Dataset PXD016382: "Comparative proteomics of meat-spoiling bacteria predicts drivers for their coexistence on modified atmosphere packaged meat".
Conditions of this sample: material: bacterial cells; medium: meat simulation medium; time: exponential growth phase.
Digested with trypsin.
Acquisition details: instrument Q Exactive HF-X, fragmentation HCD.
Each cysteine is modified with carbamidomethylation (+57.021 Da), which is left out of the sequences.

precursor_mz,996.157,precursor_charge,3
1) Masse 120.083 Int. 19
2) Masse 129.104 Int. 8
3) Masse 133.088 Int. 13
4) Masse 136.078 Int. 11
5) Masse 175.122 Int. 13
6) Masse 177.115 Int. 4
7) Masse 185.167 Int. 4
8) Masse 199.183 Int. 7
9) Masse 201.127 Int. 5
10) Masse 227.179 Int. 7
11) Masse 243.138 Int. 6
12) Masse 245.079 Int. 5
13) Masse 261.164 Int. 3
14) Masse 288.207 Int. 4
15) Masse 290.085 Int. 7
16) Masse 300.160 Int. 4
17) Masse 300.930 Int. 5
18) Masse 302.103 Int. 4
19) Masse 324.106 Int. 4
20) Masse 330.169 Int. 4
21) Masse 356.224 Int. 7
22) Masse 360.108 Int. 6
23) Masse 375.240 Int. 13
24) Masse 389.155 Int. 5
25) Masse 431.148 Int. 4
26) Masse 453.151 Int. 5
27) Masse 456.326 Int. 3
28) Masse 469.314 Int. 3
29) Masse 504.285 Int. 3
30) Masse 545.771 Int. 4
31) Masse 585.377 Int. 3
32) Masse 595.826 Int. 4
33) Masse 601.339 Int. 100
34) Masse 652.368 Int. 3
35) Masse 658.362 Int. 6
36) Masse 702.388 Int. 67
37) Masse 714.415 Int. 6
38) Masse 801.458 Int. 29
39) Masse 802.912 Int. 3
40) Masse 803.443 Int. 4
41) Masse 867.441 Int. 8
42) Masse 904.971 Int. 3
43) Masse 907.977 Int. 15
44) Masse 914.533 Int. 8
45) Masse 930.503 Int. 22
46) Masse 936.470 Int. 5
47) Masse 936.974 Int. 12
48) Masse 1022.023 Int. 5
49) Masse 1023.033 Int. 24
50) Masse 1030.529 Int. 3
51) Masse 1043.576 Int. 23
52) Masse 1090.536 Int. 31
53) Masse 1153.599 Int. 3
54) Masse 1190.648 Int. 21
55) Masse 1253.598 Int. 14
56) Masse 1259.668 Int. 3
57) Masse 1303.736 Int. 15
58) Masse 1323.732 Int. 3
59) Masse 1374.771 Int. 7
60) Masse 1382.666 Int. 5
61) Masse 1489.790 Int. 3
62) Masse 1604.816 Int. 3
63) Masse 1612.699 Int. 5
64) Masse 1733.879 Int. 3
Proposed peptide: KLTLEESLEFLADDEYCEVTPESIR, 0.99
Theoretical neutral mass: 2985.4165 Da
Backbone bonds with an ion: 19 of 24
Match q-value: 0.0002
Protein: Large ribosomal subunit assembly factor BipA (typA, A0A1D2L7H3)
Protein positions: 566-590
Order taken from the database: K1-L4, S7-L8
Interpreted peaks: y(5) 601.34, y(6) 702.39, y(9) 1090.54, y(7) 801.46, b(9) 1043.58, y(8) 930.50, b(10) 1190.65, Imm-F 120.08, b(11) 1303.74, y(10) 1253.60, y(1) 175.12, y(3) 375.24, Imm-Y 136.08, b(8) 914.53, b(15)(2+) 867.44, internal CE 290.09, b(12) 1374.77, internal LE 243.14, b(6) 714.42, internal DDE 360.11, internal CEV 389.16, internal DE 245.08, internal EYC 453.15, internal SL 201.13, y(13) 1612.70, b(10)(2+) 595.83, y(2) 288.21, internal ADDE 431.15, internal ESL 330.17, internal YC 324.11, internal LAD 300.16, y(9)(2+) 545.77, internal ADD 302.10, b(14)(2+) 802.91, b(15) 1733.88, b(11)(2+) 652.37, b(14) 1604.82, b(13) 1489.79, b(4) 456.33, internal FL 261.16, y(4) 504.29